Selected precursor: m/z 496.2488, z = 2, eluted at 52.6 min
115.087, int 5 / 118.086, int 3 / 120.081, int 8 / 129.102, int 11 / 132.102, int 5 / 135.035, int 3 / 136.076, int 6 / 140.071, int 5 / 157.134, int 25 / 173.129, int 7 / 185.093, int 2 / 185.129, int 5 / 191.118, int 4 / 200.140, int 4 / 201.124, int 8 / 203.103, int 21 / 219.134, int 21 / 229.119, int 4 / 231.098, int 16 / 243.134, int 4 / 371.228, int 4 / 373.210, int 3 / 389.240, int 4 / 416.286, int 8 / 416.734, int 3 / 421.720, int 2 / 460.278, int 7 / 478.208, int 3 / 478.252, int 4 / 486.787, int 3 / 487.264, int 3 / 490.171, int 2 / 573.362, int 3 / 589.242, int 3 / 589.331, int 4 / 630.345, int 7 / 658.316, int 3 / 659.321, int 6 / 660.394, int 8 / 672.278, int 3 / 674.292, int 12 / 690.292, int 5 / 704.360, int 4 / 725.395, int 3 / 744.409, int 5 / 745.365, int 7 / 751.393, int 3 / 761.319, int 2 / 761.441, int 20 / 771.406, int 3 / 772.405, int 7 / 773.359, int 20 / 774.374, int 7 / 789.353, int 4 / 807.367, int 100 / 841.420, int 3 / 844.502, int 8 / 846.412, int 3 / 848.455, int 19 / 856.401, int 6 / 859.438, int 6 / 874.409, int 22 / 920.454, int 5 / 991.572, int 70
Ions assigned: y(1) +V (118.09), y(2) +T (219.13), y(5) +RDV (589.33), y(6) +D (704.36), y(7) +C (807.37), y(8) +L (920.45), b(2) +AL (185.13), b(6) (674.29), b(7) +V (773.36), b(8) +T (874.41), y(2)-H2O (201.12), y(7)-H2O (789.35), b(8)-H2O (856.40), a(2) (157.13), a(7) (745.37), a(8) (846.41), internal-CDRD (490.17)
Leading candidate: ALCDRDVTV
Posterior probability: 0.99
Close rivals: none in contention
Modified residues: none
Calculated mass: 990.4804 Da
Precursor mass error: +2.6 ppm
Organism: Homo sapiens
Measured neutral mass: 990.483 Da
Residues the ladder does not order: R5-D6

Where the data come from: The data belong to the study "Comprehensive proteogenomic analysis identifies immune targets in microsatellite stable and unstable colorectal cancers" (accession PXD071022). Organism(s): Homo sapiens. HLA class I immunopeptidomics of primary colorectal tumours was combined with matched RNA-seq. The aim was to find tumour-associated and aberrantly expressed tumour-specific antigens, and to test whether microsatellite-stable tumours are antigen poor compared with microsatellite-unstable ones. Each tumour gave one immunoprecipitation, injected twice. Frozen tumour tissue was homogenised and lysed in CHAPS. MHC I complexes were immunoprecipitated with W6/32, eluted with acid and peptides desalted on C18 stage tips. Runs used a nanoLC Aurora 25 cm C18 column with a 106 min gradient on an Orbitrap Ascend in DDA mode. Experimental condition: material: primary tumor tissue (colon); clinical group: colorectal signet ring cell carcinoma; extract: HLA class I peptides (W6/32 immunoprecipitation). The peptides under study were measured in the absence of a protease digestion step. Data acquired on Orbitrap Ascend.